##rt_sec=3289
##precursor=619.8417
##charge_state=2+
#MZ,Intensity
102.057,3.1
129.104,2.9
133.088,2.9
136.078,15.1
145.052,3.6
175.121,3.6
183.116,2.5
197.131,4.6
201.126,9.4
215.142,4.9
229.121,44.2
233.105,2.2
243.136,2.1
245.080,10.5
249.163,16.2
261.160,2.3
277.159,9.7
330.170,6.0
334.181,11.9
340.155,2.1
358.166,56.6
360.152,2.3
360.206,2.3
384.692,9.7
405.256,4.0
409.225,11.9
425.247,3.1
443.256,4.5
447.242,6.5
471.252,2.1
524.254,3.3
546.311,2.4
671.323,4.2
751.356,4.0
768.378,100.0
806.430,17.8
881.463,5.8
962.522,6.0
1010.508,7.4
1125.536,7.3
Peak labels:
  261.160 y3
  447.242 y4
  546.311 y5
  806.430 y7
  962.522 y9
  277.159 b2
  334.181 b3
  129.104 y1-H2O
  249.163 a2
  136.078 imm. Y
Call: YLGVPYVWGGK 99%
Modifications: none
Molecular formula: C62H87N13O14
Monoisotopic mass: 1237.6495 Da
Precursor mass error: +15.6 ppm
Intensity explained: 22%
Bonds covered: 6 of 10
Order taken from the database: Y1-L2, P5-Y6, G9-K11
Probably mixed in: IDEIPFDFSR (2+), giving y1 175.121, b2 229.121, b3 358.166, y3 409.225, b4 471.252, y4 524.254, y5 671.323, y6 768.378, y7 881.463, y8 1010.508, y9 1125.536

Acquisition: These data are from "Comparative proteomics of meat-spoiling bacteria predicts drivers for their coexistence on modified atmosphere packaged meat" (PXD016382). Experimental condition: material: bacterial cells; medium: meat simulation medium; time: exponential growth phase. Proteolysis was carried out with trypsin. Note that the data were acquired on Q Exactive HF-X with HCD fragmentation.